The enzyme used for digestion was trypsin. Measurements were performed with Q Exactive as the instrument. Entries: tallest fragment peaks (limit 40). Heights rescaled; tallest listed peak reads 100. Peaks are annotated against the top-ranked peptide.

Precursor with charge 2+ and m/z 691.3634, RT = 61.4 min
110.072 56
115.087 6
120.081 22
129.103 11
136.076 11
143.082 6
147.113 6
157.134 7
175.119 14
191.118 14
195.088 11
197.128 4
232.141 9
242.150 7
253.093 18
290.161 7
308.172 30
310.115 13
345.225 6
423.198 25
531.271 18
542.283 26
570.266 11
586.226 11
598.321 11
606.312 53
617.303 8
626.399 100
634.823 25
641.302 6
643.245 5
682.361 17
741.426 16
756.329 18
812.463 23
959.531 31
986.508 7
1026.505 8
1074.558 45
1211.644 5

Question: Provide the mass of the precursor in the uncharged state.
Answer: 1380.712 Da [(m/z − 1.00728) × 2].

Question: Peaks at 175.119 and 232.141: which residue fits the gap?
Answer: Spacing 57.022 -> glycine (G), residue mass 57.021.

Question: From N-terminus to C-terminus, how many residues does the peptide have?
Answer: The peptide is 13 residues long.

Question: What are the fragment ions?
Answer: 110.072 -> immonium H, 120.081 -> immonium F, 175.119 -> y1, 195.088 -> int. GH, 232.141 -> y2, 253.093 -> int. HD, 290.161 -> b3-H2O, 308.172 -> b3, 310.115 -> int. GHD, 345.225 -> y3, 423.198 -> b4, 570.266 -> b5, 606.312 -> y11++, 626.399 -> y6, 634.823 -> y12++, 641.302 -> b6, 682.361 -> p-H2O++, 741.426 -> y7, 756.329 -> b7, 812.463 -> y8, 959.531 -> y9, 1074.558 -> y10

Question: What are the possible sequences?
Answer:
* IGHDFADPALLGR	99%

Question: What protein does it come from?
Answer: Ribonuclease 3 (rnc, A0ABX6ELA9, Methylocystis rosea), residues 16 to 28.

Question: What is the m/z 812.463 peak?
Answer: The signal at m/z 812.463 is annotated y8: the last 8 residues (ADPALLGR), charge 1+.

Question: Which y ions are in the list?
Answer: y1, y2, y3, y6, y7, y8, y9, y10, y11 and y12.

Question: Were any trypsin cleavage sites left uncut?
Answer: The peptide contains none.